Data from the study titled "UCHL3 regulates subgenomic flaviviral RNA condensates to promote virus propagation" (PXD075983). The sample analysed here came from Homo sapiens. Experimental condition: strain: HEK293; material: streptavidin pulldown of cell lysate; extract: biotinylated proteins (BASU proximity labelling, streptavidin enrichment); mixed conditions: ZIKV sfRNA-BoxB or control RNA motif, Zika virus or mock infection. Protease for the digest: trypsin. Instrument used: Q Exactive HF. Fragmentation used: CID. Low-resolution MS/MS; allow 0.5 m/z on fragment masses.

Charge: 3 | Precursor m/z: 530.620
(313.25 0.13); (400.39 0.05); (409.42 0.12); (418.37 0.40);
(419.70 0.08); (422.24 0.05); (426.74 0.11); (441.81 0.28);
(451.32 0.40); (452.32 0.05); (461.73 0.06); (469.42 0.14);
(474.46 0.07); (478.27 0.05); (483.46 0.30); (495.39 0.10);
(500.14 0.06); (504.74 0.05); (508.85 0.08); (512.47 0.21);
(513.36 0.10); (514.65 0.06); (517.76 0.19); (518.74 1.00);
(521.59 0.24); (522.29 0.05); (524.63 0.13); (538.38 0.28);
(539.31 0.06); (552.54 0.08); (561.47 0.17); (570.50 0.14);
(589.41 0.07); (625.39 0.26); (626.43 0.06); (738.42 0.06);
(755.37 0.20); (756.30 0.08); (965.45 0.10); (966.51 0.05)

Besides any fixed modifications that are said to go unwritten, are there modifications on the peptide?
Yes, the peptide is modified: a TMTpro tag on K12.

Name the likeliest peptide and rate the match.
- SHISDQSPLSSK(tmtpro) (secure)

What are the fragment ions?
451.32: y1, 538.38: y2, 625.39: y3, 313.25: y3^2+, 738.42: y4, 461.73: y6^2+, 755.37: b7, 426.74: b8^2+, 965.45: b9, 483.46: b9^2+, 570.50: b11^2+, 522.29: b5-H2O, 561.47: b11-H2O^2+, 418.37: y5^2+ or b8-NH3^2+, 524.63: parent-H2O^3+, 452.32: y1 isotope, 539.31: y2 isotope, 626.43: y3 isotope, 756.30: b7 isotope, 966.51: b9 isotope

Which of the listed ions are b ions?
b7, b8, b9 and b11.

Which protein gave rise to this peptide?
Lamina-associated polypeptide 2, isoform alpha (TMPO, P42166), residues 345 to 356.

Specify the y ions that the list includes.
y1, y2, y3, y4 and y6.